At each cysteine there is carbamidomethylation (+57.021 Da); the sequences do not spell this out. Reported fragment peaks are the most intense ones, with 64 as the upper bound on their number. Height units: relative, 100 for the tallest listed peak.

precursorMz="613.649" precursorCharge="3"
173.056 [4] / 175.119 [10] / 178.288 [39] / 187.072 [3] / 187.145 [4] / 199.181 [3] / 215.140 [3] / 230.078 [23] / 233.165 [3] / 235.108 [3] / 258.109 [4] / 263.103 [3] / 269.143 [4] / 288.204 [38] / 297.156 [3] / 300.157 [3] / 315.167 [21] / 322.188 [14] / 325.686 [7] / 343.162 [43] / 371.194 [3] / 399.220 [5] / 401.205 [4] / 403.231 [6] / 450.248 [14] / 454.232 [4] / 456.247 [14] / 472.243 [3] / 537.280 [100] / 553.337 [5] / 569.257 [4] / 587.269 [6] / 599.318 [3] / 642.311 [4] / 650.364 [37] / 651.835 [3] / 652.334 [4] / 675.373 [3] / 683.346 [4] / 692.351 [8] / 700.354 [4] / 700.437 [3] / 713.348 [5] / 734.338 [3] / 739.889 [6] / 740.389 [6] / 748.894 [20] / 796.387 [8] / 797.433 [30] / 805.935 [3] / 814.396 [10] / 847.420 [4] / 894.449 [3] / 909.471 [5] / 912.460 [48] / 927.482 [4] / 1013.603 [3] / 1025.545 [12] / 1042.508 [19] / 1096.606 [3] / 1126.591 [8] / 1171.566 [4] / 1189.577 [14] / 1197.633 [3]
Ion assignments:
y_1 +R	175.12
y_2 +F	322.19
y_3 +Q	450.25
y_4 +S	537.28
y_4++	269.14
y_5 +I	650.36
y_5++	325.69
y_6 +F	797.43
y_6++	399.22
y_7 +D	912.46
y_8 +L	1025.55
y_9 +T	1126.59
y_10 +A	1197.63
y_10++	599.32
y_12++ +GE	692.35
y_13++ +I	748.89
b_2 +DG	173.06
b_3 +G	230.08
b_4 +I	343.16
b_5 +I	456.25
b_7 +GE	642.31
b_8 +A	713.35
b_9 +T	814.40
b_10 +L	927.48
b_11 +D	1042.51
b_12 +F	1189.58
y_7-H2O	894.45
y_12-H2O++	683.35
y_13-H2O++	739.89
b_9-H2O	796.39
b_10-H2O	909.47
b_12-H2O	1171.57
a_4	315.17
int GE	187.07
int TL-CO	187.15
int TL	215.14
int DF-CO	235.11
int GEA	258.11
int DF	263.10
int IGE	300.16
int IGEA	371.19
int ATLD	401.21
y_13-H2O++ isotope	740.39
Rank 1: DGGIIGEATLDFISQFR (prob. 0.99)
PTMs: none; Elemental formula: C82H127N21O27; Theoretical neutral mass: 1837.9210 Da; Bond coverage: 14 of 16; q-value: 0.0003; Taxon: Escherichia coli

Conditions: Taxonomy: Escherichia coli. The sample: fraction: peptide SEC fraction 10. For digestion, trypsin was used. The mass spectrometer used was Orbitrap Fusion Lumos, with HCD as the fragmentation method.